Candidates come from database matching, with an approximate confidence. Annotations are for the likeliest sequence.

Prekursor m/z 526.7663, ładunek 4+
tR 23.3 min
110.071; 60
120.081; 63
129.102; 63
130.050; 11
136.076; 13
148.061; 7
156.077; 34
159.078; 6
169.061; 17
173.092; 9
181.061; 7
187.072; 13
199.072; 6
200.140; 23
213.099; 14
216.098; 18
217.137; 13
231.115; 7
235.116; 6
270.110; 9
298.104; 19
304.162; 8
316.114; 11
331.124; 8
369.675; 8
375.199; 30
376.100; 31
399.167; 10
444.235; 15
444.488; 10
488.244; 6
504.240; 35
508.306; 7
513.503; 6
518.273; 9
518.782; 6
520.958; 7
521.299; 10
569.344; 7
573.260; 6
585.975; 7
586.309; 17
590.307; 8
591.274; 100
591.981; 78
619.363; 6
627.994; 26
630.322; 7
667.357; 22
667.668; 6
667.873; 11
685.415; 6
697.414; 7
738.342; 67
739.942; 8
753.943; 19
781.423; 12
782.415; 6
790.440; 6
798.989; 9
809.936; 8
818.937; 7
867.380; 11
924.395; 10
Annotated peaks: 156.077 (y1), 213.099 (y2), 591.981 (y15^3), 444.235 (y15^4), 630.322 (y16^3), 216.098 (b2), 331.124 (b3), 199.072 (b2-17), 518.273 (internal DRFV), 110.071 (Imm-H), 120.081 (Imm-F), 444.488 (y15^4 13C)
Leading candidate: SQDPRNPHNDRFVLSKGH 60%
Neutral mass: 2103.036 Da
Probably mixed in: EGEFSEARE (2+), giving 148.061 (y1), 187.072 (b2), 304.162 (y2), 316.114 (b3), 375.199 (y3), 504.240 (y4), 591.274 (y5), 738.342 (y6), 867.380 (y7)

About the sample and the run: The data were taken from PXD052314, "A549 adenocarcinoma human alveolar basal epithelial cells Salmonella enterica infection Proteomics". Organisms in this study: Escherichia coli and Homo sapiens. Sample details: strain: A549; material: cells. The analysis was done without digesting the sample with a protease. Instrument and fragmentation method: Orbitrap Exploris 480, HCD.